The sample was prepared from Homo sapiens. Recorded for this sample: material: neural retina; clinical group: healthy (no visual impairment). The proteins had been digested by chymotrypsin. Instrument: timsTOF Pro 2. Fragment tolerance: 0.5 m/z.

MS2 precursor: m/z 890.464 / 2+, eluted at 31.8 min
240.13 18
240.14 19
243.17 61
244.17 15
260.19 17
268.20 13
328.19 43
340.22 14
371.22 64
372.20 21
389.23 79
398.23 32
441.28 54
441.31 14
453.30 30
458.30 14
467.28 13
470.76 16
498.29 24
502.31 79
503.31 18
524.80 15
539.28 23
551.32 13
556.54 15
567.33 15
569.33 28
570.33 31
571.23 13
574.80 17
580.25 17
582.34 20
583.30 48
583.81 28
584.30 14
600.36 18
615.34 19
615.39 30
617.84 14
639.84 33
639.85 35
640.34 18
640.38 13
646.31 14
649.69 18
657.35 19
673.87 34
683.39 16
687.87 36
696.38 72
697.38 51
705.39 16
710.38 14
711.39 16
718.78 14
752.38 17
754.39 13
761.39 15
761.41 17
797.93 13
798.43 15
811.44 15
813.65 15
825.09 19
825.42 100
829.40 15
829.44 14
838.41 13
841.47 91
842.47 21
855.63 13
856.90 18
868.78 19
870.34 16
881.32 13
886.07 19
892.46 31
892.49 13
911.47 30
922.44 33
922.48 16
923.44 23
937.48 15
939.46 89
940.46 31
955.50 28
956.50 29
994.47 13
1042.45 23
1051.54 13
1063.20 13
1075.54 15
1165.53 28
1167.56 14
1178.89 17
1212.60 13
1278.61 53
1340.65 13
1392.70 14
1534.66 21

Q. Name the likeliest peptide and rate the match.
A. AQQIQQQNPELIEQL
Est. probability: 0.99

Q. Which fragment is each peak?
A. 260.19 (y2), 328.19 (b3), 371.22 (y3-H2O), 389.23 (y3), 441.28 (b4), 502.31 (y4), 503.31 (y4 13C), 551.32 (b5-H2O), 569.33 (b5), 615.39 (y5), 825.42 (b7), 841.47 (y7), 842.47 (y7 13C), 922.44 (b8-NH3), 937.48 (y8-H2O), 939.46 (b8), 940.46 (b8 13C), 955.50 (y8), 1165.53 (b10), 1278.61 (b11)

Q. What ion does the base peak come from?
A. The signal at m/z 825.42 corresponds to b7, namely the first 7 residues (AQQIQQQ), charge 1+.

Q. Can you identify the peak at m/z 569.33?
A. The identity of the m/z 569.33 peak is b5: the first 5 residues (AQQIQ), charge 1+.

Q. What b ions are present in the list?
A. b3, b4, b5, b7, b8, b10 and b11.

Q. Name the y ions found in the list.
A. y2, y3, y4, y5, y7 and y8.